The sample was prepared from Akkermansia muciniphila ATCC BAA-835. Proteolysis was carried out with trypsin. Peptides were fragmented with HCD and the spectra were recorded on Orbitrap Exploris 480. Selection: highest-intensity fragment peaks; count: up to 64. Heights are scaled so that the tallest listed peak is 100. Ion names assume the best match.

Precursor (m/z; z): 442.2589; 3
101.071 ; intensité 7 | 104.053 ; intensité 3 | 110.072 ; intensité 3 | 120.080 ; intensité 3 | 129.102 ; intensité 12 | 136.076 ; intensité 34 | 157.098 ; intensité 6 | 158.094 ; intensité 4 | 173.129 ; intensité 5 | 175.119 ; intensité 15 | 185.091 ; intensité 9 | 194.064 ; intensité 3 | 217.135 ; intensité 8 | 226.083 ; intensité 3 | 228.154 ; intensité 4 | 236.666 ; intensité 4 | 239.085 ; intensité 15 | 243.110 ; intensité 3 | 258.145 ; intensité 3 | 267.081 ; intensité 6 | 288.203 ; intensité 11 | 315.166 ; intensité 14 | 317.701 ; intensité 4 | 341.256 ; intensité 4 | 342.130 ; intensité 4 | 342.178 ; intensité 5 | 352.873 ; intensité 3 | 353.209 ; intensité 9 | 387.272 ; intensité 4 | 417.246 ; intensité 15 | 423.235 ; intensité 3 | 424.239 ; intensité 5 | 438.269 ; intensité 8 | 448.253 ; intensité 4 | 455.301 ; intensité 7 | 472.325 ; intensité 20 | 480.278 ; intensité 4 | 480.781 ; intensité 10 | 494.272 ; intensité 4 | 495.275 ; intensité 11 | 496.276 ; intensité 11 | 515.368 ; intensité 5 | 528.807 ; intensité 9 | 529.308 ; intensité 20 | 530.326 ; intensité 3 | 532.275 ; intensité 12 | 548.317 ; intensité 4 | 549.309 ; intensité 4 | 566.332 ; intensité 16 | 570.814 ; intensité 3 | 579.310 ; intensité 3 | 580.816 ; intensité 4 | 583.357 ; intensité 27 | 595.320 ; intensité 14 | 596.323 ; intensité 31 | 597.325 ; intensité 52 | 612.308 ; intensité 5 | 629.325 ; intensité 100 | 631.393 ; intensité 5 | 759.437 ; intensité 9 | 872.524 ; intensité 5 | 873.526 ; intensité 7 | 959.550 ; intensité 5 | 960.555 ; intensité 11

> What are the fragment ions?
m/z 175.119: y1+ +R
m/z 288.203: y2+ +L
m/z 417.246: y3+ +E
m/z 532.275: y4+ +D
m/z 629.325: y5+ +P
m/z 315.166: y5++
m/z 341.256: b3+ +KIV
m/z 455.301: b4+ +N
m/z 228.154: b4++
m/z 583.357: b5+ +Q
m/z 158.094: y1-NH3+
m/z 612.308: y5-NH3+
m/z 438.269: b4-NH3+
m/z 566.332: b5-NH3+
m/z 342.130: internal-PDE
m/z 342.178: internal-VNQ
m/z 101.071: Imm-Q

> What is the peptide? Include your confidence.
KIVNQLPDELR
Certainty: 0.99

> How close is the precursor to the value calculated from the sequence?
Error +2.9 ppm vs. calculated m/z 442.2576.

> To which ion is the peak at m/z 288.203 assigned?
The peak at m/z 288.203 belongs to y2+, i.e. the last 2 residues (LR), charge 1+.

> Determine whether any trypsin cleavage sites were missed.
Cleavage did not occur after K1; the total is 1.

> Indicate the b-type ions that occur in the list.
b3, b4 and b5.